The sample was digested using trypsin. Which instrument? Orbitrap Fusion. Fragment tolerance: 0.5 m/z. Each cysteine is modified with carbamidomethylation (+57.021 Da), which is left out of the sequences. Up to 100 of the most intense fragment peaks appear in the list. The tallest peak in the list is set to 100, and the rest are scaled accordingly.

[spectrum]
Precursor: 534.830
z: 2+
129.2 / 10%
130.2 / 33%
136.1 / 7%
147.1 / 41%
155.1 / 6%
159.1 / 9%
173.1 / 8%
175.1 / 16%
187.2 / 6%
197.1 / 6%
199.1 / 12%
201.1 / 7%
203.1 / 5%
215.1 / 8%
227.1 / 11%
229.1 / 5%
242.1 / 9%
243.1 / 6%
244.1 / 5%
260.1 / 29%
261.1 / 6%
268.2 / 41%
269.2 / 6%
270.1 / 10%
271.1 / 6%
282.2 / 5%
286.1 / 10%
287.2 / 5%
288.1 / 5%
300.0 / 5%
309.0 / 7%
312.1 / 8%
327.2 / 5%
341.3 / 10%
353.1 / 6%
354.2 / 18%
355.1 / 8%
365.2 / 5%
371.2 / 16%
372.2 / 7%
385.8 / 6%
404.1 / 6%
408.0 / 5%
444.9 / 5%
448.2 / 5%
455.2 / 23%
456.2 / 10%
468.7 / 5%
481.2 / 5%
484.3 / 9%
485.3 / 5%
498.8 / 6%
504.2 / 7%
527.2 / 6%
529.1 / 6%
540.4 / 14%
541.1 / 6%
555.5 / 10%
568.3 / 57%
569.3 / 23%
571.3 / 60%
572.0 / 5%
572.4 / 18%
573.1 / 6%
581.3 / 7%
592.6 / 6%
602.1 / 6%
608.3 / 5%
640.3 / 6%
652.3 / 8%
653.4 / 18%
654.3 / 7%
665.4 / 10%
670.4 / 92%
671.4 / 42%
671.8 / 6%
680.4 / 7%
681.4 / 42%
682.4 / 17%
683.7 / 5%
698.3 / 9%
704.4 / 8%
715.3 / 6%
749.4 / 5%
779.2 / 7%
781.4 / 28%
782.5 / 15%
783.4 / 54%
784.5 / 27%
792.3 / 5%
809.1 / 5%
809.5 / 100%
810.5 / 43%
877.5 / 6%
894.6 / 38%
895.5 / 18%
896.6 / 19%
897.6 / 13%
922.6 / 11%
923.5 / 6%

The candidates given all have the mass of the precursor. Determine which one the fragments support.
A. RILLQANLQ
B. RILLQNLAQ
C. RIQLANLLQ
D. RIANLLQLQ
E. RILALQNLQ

Select D (RIANLLQLQ). How many b and y ions match? 7 for A, 5 for B, 6 for C, 9 for D and 5 for E.

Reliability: near certain
Ion assignments: 147.1 [y1]; 242.1 [a2 or y2-H2O]; 260.1 [y2]; 270.1 [b2]; 341.3 [b3]; 371.2 [y3-NH3]; 455.2 [b4]; 484.3 [y4-NH3]; 540.4 [a5]; 568.3 [b5]; 569.3 [b5 13C]; 653.4 [a6]; 681.4 [b6]; 682.4 [b6 13C]; 781.4 [a7 or y7-H2O]; 792.3 [b7-NH3]; 809.5 [b7]; 810.5 [b7 13C]; 922.6 [b8]; 923.5 [b8 13C]